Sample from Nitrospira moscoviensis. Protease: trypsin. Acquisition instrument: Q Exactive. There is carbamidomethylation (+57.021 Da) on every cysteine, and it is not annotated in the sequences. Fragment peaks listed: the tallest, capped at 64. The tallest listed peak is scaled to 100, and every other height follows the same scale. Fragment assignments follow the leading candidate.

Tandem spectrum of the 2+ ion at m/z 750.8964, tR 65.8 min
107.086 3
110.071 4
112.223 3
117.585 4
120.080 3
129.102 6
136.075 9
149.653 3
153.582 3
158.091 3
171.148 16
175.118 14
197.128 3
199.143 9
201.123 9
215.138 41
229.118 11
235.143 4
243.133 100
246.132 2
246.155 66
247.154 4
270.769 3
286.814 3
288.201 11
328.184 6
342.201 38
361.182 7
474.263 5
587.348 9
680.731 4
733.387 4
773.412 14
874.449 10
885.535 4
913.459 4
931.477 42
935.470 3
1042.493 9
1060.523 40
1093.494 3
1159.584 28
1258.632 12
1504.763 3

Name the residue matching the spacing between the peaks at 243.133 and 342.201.
The interval measures 99.068 and matches valine (V), residue mass 99.068.

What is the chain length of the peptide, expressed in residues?
The peptide is 14 residues long.

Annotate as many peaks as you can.
175.118,y1+
246.155,y2+
361.182,y3+
474.263,y4+
587.348,y5+
773.412,y7+
874.449,y8+
931.477,y9+
1060.523,y10+
1159.584,y11+
243.133,b2+
342.201,b3+
158.091,y1-NH3+
913.459,y9-H2O+
215.138,a2+
171.148,int(VV-CO)
199.143,int(VV)
201.123,int(EV-CO)
229.118,int(EV)
328.184,int(EVV)

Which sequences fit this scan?
1) IEVVEGTGELLDAR, very strong

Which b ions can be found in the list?
b2 and b3.

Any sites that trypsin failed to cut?
No, none.

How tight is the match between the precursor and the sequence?
Using the theoretical m/z of 750.8988, one obtains an error of -3.3 ppm.